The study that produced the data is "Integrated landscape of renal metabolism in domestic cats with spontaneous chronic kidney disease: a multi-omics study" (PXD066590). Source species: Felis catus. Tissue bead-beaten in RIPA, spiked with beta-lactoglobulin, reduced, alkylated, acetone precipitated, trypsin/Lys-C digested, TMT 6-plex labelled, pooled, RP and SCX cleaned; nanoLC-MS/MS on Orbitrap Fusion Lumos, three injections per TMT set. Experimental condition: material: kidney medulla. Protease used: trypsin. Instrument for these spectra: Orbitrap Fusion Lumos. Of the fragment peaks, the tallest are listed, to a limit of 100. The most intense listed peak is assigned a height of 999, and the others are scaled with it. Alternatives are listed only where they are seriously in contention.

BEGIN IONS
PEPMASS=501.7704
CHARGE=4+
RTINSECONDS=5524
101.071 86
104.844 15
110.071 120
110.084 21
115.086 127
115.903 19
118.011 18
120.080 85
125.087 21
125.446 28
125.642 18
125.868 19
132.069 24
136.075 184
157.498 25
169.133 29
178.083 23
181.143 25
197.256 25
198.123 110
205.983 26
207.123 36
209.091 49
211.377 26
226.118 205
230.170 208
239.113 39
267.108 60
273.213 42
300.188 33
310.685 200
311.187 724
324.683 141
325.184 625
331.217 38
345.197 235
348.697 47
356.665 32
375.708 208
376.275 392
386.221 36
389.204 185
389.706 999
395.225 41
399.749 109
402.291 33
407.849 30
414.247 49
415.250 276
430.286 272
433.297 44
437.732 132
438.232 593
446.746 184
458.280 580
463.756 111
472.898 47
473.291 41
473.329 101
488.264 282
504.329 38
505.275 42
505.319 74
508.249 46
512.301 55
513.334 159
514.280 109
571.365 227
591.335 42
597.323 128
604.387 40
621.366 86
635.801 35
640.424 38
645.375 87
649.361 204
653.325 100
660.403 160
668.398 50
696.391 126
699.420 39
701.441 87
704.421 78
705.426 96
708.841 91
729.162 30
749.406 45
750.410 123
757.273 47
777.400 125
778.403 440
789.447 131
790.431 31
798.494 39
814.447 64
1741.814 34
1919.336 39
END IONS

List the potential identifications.
[TMT6plex]-DILQDYTHEFHK[TMT6plex] (99%)

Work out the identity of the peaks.
101.071 immonium Q, 110.071 immonium H, 120.080 immonium F, 136.075 immonium Y, 230.170 whole tag, 345.197 b(1)+, 376.275 y(1)+, 386.221 y(4)-H2O++, 395.225 y(4)++, 430.286 a(2)+, 458.280 b(2)+, 463.756 y(5)++, 505.275 y(6)-H2O++, 513.334 y(2)+, 514.280 y(6)++, 571.365 b(3)+, 653.325 y(8)++, 660.403 y(3)+, 699.420 b(4)+, 708.841 y(9)-NH3++, 789.447 y(4)+, 814.447 b(5)+

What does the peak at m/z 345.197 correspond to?
At m/z 345.197 the ion is b(1)+, which denotes the first residue (D), charge 1+.

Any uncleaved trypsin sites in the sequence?
No.